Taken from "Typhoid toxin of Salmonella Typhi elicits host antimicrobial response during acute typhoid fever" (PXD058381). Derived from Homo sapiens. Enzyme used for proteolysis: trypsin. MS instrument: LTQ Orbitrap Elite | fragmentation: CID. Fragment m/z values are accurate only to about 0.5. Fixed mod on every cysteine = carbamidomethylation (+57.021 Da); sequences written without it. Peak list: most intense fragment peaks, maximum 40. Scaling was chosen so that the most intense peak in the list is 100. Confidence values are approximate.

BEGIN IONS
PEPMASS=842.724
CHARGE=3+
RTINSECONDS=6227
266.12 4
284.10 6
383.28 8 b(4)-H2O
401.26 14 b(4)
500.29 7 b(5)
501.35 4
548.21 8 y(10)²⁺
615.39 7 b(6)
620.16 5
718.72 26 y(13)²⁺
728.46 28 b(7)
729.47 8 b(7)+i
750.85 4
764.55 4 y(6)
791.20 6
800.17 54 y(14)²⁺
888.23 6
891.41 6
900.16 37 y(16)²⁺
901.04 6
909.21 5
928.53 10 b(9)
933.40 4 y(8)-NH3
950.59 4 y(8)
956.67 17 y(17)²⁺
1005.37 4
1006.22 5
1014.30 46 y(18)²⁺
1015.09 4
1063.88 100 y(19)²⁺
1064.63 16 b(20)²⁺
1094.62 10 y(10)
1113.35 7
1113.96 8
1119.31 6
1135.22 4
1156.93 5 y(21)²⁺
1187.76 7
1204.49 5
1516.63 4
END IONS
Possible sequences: {"(fo)-ADSVVDLLSYNVQGSGETTYDHK": "85%"}
Calculated mass: 2525.1558 Da | Share of listed intensity explained: 80% | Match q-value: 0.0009 | Protein's organism: Homo sapiens | Neutral mass: 2525.150 Da | Order taken from the database: A1-D2, S3-V4, L8-S9, N11-Q13, G14-S15, G16-E17, T18-Y20, D21-K23